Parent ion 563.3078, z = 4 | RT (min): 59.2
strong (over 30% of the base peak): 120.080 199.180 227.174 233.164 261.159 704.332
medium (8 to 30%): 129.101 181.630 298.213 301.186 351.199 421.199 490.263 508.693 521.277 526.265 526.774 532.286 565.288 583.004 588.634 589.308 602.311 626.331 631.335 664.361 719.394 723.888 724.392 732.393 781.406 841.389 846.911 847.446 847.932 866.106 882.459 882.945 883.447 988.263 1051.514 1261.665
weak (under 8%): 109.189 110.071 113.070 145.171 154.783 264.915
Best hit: FILLAMN(deam)GKPLPIHGDGSNVR (0.95)
Formula: C101H164N28O28S
Calculated mass: 2249.1991 Da
Explained intensity: 67%
Backbone bonds with an ion: 10 of 20
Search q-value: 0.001
Precursor neutral mass: 2249.202 Da
Residues whose order the peaks leave open: F1-I2, A5-M6, G8-K9, P10-L11, P12-I13, G15-D16, G17-R21
Labelled peaks: 110.071 is H immonium; 120.080 is F immonium; 199.180 is int IL-CO; 227.174 is int IL; 233.164 is a_2+; 261.159 is b_2+; 298.213 is int LLA; 421.199 is y_8++; 521.277 is y_15+++; 526.265 is y_10++; 532.286 is y_5+; 588.634 is y_17+++; 626.331 is y_18+++; 631.335 is y_12++; 704.332 is y_7+; 723.888 is y_14++; 724.392 is y_14++ isotope; 781.406 is y_15++; 841.389 is y_8+; 882.459 is y_17++; 1051.514 is y_10+; 1261.665 is y_12+

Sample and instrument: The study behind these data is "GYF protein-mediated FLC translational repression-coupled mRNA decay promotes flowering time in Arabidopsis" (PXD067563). The sample analysed here came from Arabidopsis thaliana. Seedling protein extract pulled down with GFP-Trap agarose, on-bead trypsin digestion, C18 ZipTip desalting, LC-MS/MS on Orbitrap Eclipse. Sample conditions: material: seedlings; time: 1 week old; genotype: wild type; treatment: GFP-Trap pull-down; extract: GFP-Trap immunoprecipitate, on-bead digest. Peptides were produced with trypsin as the protease. Measured on Orbitrap Eclipse (HCD).